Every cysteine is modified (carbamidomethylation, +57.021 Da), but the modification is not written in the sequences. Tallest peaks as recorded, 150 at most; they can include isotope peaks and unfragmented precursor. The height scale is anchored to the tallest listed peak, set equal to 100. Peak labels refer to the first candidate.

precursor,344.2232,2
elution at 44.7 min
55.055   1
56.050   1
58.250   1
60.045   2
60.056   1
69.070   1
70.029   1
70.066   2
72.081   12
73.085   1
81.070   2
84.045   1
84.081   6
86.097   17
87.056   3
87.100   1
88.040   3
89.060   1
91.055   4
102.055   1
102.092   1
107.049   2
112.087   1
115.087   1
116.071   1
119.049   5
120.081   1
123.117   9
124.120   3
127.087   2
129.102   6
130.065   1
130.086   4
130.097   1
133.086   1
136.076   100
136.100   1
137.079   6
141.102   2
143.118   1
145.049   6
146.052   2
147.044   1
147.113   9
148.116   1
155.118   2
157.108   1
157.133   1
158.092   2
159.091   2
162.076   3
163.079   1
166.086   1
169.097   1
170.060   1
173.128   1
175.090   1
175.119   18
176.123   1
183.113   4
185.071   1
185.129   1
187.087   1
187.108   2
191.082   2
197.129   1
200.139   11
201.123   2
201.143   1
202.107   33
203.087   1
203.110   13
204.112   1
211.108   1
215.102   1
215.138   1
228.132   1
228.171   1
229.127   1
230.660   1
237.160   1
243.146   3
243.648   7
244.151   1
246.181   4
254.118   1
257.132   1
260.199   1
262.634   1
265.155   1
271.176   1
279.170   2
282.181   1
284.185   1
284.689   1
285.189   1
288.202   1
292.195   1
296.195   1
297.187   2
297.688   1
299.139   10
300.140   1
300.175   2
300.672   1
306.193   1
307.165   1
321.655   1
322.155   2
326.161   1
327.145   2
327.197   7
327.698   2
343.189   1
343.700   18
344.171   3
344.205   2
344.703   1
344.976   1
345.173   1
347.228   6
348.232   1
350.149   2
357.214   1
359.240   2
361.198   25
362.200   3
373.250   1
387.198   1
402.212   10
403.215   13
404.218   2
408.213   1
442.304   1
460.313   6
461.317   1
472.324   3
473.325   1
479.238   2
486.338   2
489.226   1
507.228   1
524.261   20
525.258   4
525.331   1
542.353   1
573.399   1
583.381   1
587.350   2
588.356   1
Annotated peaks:
ion	m/z
y1	147.113
y2	260.199
y3	347.228
y4	460.313
y4(2+)	230.660
b3	228.132
y1-18	129.102
y1-17	130.086
y4-18	442.304
a2	143.118
a3	200.139
immonium S	60.045
immonium K-17	84.081
immonium L/I	86.097
immonium L/I 13C	87.100
y1 13C	148.116
a3 13C	201.143
y3 13C	348.232
y4 13C	461.317
Suggested sequence: GLGLSIK
Probability: 85%
Not ruled out: n/a
Modified residues: none; Precursor error: -1.2 ppm; Intensity explained: 14%; Protein's organism: Segatella baroniae; Precursor neutral mass: 686.432 Da; Order not fixed by the main ion series: G1-G3

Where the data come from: The sample under study is from Segatella baroniae B14. The protease here was trypsin. How were the spectra acquired? On Q Exactive HF, using HCD.